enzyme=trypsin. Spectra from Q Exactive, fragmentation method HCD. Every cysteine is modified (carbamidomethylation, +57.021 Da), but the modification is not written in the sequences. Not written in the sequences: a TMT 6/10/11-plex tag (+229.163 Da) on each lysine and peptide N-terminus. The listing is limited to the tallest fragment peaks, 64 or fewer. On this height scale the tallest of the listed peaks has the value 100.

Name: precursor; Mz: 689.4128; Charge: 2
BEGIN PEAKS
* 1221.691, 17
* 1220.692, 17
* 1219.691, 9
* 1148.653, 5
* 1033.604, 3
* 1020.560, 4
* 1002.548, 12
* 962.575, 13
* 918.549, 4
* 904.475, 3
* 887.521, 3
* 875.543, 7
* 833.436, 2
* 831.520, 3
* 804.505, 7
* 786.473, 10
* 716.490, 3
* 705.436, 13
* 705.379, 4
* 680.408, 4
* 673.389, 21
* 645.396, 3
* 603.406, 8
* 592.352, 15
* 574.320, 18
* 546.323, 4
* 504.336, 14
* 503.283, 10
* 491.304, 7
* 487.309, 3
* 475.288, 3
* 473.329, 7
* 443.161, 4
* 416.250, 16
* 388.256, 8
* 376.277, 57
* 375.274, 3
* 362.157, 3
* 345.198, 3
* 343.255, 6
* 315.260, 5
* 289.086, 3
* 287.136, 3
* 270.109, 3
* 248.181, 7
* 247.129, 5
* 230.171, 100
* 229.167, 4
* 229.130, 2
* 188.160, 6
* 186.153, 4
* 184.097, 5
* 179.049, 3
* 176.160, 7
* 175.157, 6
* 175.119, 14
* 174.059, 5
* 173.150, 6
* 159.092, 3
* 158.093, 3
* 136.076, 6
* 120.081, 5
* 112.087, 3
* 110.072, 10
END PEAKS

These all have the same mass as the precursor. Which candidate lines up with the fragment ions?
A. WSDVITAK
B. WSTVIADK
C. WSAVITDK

C: WSAVITDK. The matched b and y ions number 6 for A, 8 for B and 14 for C.

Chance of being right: 0.99
Interpreted peaks: 159.092 imm. W; 230.171 whole tag; 376.277 y1; 388.256 a1; 416.250 b1; 475.288 a2; 491.304 y2; 503.283 b2; 546.323 a3; 574.320 b3; 592.352 y3; 645.396 a4; 673.389 b4; 680.408 precursor-H2O++; 705.436 y4; 786.473 b5; 804.505 y5; 875.543 y6; 887.521 b6; 962.575 y7; 1002.548 b7